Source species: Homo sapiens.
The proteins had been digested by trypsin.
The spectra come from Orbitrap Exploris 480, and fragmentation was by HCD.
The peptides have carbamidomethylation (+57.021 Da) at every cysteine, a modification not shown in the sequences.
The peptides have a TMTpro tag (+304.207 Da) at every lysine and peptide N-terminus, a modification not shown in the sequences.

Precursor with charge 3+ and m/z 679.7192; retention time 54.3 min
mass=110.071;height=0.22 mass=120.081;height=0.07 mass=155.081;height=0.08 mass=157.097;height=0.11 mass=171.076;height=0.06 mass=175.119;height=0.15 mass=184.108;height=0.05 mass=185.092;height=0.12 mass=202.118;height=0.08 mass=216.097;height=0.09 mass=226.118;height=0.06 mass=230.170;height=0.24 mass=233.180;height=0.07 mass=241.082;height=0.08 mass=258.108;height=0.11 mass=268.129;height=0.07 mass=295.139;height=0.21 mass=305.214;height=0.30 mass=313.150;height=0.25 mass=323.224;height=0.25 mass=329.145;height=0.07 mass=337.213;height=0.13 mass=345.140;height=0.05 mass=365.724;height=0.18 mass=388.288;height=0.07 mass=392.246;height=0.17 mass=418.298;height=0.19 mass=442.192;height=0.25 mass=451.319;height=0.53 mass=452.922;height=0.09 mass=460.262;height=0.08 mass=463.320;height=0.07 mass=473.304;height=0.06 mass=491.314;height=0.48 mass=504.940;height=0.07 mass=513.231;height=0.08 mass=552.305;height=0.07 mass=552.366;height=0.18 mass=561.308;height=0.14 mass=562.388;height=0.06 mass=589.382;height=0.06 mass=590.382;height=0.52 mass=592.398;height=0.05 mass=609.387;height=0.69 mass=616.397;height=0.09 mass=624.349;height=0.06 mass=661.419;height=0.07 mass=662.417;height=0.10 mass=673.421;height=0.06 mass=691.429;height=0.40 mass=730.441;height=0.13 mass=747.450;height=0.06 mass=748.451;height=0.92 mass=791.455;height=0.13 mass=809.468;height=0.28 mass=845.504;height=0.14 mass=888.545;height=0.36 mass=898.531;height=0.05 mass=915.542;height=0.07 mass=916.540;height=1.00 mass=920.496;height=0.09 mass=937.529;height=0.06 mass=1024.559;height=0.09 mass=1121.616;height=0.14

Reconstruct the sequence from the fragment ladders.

Precursor at m/z 679.7192 and 3+, hence neutral mass 2036.136 Da.

Take water plus a proton (19.018) as the start and read the y series from the C-terminus:
y1 451.319: +432.301 = K(+304.21)
y2 552.366: +101.047 = T
y3 609.387: +57.021 = G
y5 809.468: +200.081 = a gap that could be A + E
y6 937.529: +128.061 = Q
y7 1024.559: +87.030 = S
y8 1121.616: +97.057 = P
From the last y ion to the whole peptide (MH+): 915.53 = an unread stretch

b series, read from the N-terminus, starting from a proton (1.007):
b1 392.246: +391.239 = S with the terminal +304.21
b2 491.314: +99.068 = V
b3 590.382: +99.068 = V
b4 691.429: +101.047 = T
b5 748.451: +57.022 = G
b6 845.504: +97.053 = P
b7 916.540: +71.036 = A

Sequence with mass gaps: SVVTGPAPSQ[200.081]GTK.

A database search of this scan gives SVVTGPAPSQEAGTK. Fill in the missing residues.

200.081: EA, 200.080 by calculation
Peptide mass: 2036.140 Da (calculated).

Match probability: 99%
Fragment matches:
155.081 GP internal
157.097 PS-CO internal
185.092 PS internal
216.097 SQ internal
226.118 GPA internal
258.108 QE internal
295.139 PSQ-H2O internal
305.214 intact tag
313.150 PSQ internal
329.145 QEA internal
345.140 SQE internal
392.246 b1
442.192 PSQE internal
451.319 y1
460.262 y6-H2O^2
463.320 a2
473.304 b2-H2O
491.314 b2
513.231 PSQEA internal
552.305 y8-H2O^2
552.366 y2
561.308 y8^2
562.388 a3
590.382 b3
609.387 y3
662.417 y4-H2O
673.421 b4-H2O
691.429 b4
730.441 b5-H2O
748.451 b5
791.455 y5-H2O
809.468 y5
845.504 b6
888.545 a7
898.531 b7-H2O
916.540 b7
920.496 y6-NH3
937.529 y6
1024.559 y7
1121.616 y8